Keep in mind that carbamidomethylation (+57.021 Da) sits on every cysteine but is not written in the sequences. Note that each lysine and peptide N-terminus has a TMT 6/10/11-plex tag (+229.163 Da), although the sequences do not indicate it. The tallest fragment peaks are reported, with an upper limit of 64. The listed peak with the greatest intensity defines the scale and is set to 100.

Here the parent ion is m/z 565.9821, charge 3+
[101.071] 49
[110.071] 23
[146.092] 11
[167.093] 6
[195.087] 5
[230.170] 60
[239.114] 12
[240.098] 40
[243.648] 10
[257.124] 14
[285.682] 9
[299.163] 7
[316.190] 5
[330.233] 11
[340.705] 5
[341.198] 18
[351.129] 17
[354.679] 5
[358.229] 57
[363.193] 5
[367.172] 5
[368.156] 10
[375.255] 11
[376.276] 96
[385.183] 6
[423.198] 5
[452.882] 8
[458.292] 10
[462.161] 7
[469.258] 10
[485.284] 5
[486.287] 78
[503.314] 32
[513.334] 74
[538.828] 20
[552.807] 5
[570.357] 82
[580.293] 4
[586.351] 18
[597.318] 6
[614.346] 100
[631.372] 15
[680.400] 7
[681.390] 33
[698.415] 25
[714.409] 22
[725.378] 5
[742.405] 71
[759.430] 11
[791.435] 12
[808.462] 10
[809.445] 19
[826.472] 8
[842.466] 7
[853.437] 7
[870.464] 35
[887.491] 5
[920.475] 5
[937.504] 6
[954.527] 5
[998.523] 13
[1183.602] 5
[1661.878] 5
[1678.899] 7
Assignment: QQQQQQQGHK
ID confidence: 99%
Molecular formula: C65[13C]8H120N22[15N]2O22; Monoisotopic mass: 1694.9218 Da; Precursor error: +1.6 ppm; Explained intensity: 77%; Bond coverage: 9 of 9; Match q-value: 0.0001; Protein match: Nucleobindin-1 (NUCB1, Q02818); Location: 401-410; Taxon: Homo sapiens; Neutral mass: 1694.924 Da; Residues whose order the peaks leave open: none
Peak identities: b_3 at 614.346 | y_1 at 376.276 | y_3 at 570.357 | b_2 at 486.287 | y_2 at 513.334 | b_4 at 742.405 | tag ion at 230.170 | b_1 at 358.229 | immonium Q at 101.071 | b_5 at 870.464 | y_4-NH3 at 681.390 | y_4 at 698.415 | immonium H at 110.071 | a_4 at 714.409 | y_5-NH3 at 809.445 | y_4-NH3++ at 341.198 | a_3 at 586.351 | internal-QQ at 257.124 | b_6 at 998.523 | a_1 at 330.233 | b_2-NH3 at 469.258 | a_2 at 458.292 | y_3++ at 285.682 | y_5 at 826.472 | a_5 at 842.466 | b_5-NH3 at 853.437 | y_4-H2O at 680.400 | b_3-NH3 at 597.318 | y_6-NH3 at 937.504 | internal-QQQ at 385.183 | internal-GH-CO at 167.093 | y_6 at 954.527 | b_8 at 1183.602 | internal-GH at 195.087 | b_4-NH3 at 725.378

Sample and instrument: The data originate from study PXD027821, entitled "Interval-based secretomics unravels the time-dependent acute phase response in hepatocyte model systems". Sample source (organism): Homo sapiens. Digested with trypsin. For these measurements the instrument was Q Exactive.